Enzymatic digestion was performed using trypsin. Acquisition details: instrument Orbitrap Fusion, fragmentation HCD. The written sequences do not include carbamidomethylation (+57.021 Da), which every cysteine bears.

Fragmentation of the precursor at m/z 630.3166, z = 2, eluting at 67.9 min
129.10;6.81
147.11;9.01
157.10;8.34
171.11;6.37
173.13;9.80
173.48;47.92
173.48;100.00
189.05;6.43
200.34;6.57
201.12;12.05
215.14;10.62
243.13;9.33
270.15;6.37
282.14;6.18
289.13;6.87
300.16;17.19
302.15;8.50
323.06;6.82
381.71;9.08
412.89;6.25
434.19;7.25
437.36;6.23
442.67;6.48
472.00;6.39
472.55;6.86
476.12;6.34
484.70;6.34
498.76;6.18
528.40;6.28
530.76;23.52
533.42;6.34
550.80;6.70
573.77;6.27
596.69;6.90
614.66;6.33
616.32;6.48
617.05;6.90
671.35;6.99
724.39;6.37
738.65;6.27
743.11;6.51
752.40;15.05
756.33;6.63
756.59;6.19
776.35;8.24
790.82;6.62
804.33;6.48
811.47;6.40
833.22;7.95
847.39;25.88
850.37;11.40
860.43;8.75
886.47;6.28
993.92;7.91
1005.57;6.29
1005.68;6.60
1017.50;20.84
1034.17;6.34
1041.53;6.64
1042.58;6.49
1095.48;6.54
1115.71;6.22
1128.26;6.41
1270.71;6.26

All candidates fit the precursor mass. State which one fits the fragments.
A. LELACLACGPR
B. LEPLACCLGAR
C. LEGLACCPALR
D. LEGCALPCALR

C - LEGLACCPALR. In terms of matched b and y ions, the counts are 3 for A, 3 for B, 8 for C and 5 for D.

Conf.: high
Fragment annotation: 215.14 (a(2)); 243.13 (b(2)); 282.14 (b(3)-H2O); 300.16 (b(3)); 573.77 (y(10)++); 616.32 (y(5)); 776.35 (y(6)); 804.33 (b(7)); 847.39 (y(7)); 1017.50 (y(9))